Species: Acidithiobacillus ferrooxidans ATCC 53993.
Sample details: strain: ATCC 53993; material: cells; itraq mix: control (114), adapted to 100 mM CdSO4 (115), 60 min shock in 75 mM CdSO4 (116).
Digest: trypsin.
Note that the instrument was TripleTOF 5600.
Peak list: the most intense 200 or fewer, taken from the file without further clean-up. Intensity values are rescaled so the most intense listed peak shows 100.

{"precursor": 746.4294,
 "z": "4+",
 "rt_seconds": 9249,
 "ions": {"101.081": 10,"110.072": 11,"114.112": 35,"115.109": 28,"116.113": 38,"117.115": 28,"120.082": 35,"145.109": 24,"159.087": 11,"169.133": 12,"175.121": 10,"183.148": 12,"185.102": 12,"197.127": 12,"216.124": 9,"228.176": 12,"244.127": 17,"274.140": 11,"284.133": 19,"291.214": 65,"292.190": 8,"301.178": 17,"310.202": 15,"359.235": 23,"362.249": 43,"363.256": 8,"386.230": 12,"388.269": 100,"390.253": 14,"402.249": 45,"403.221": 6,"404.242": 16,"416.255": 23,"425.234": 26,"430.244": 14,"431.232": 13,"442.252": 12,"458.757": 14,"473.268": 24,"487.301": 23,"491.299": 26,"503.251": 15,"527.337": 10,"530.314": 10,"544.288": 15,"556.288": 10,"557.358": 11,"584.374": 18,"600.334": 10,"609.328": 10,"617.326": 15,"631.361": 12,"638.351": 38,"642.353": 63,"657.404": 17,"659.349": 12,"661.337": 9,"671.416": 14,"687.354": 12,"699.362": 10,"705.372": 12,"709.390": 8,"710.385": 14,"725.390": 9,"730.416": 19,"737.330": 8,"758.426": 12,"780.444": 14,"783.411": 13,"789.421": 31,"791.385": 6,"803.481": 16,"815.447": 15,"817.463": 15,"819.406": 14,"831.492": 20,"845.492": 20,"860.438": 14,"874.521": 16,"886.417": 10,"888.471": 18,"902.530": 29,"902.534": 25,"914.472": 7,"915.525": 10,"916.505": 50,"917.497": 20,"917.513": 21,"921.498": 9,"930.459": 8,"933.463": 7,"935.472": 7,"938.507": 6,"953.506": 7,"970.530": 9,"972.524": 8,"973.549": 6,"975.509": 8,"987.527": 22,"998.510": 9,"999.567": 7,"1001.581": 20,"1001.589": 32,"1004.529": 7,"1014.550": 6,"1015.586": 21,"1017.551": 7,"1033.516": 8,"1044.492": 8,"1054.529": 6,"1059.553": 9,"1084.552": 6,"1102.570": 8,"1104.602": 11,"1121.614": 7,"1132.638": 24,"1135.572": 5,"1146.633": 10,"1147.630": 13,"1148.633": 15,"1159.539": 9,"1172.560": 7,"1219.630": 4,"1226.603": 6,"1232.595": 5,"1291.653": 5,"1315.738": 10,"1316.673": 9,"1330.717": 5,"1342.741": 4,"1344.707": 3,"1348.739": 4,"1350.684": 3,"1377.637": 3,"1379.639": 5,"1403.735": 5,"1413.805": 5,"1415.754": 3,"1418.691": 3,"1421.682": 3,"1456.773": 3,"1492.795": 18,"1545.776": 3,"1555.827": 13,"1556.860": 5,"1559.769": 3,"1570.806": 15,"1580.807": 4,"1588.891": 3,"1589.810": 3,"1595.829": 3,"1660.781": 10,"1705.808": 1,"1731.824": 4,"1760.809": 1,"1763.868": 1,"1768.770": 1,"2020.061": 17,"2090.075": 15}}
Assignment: (+144.10)-K(+144.10)GPPYAVMPVINPIIAGTGFSPVPK(+144.10) (confidence 0.90)
PTMs: an iTRAQ 4-plex tag on the N-terminus, an iTRAQ 4-plex tag on K1 and an iTRAQ 4-plex tag on K25
Molecular formula: C133[13C]9H228N31[15N]3O33S
Monoisotopic mass: 2981.7142 Da
Intensity explained: 26%
Bonds covered: 8 of 24
From protein: Rusticyanin (rusB2, Q8GQY6)
Taxon: Acidithiobacillus ferrooxidans
Stretches of unproven order: K1-Y5, P9-I15, A16-F20, S21-V23
Ions assigned: y2 at 388.269; y1 at 291.214; reporter at 116.113; reporter at 114.112; immonium F at 120.082; b7 at 1001.589; reporter at 115.109; reporter at 117.115; b6 at 902.534; b8 at 1132.638; intact tag at 145.109; b5(2+) at 416.255; y9-H2O at 1015.586; b5 at 831.492; b14-H2O(2+) at 874.521; y10-NH3(2+) at 544.288; y5 at 671.416; b20-H2O(2+) at 1147.630; y10 at 1104.602